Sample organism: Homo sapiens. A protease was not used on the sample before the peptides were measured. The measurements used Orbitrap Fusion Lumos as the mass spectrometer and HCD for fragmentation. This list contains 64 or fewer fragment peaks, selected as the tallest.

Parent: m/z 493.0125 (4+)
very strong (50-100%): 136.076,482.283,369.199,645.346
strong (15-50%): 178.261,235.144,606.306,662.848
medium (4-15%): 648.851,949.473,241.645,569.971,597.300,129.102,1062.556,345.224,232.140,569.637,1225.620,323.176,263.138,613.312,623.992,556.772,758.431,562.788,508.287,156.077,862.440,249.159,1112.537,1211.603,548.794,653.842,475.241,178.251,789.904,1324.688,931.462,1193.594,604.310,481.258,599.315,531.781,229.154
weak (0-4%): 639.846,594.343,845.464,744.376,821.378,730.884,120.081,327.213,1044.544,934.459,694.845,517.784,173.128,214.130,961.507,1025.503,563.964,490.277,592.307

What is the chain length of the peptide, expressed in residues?
Length: 16 residues.

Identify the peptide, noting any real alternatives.
- VYKERVGEYSLYIGRH 99%

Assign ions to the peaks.
136.076 is Y immonium, 482.283 is y4, 369.199 is y3, 645.346 is y5, 235.144 is a2, 606.306 is b10^2, 662.848 is b11^2, 241.645 is y4^2, 569.971 is y14^3 13C, 597.300 is b10-18^2, 569.637 is y14^3, 323.176 is y5^2, 263.138 is b2, 623.992 is y15^3, 758.431 is y6, 562.788 is b9^2, 156.077 is y1, 1211.603 is b10, 653.842 is b11-18^2, 789.904 is y13^2, 1324.688 is b11, 1193.594 is b10-18, 481.258 is b8^2, 845.464 is y7, 744.376 is b12^2, 327.213 is int IGR, 214.130 is int GR, 961.507 is b8, 490.277 is int YIGR

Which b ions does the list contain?
b2, b8, b9, b10, b11 and b12.

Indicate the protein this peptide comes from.
Serum amyloid P-component (APCS, P02743), residues 82 to 97.

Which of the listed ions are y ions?
y1, y3, y4, y5, y6, y7, y13, y14 and y15.

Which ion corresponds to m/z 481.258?
m/z 481.258 is labelled b8^2, which refers to the first 8 residues (VYKERVGE), charge 2+.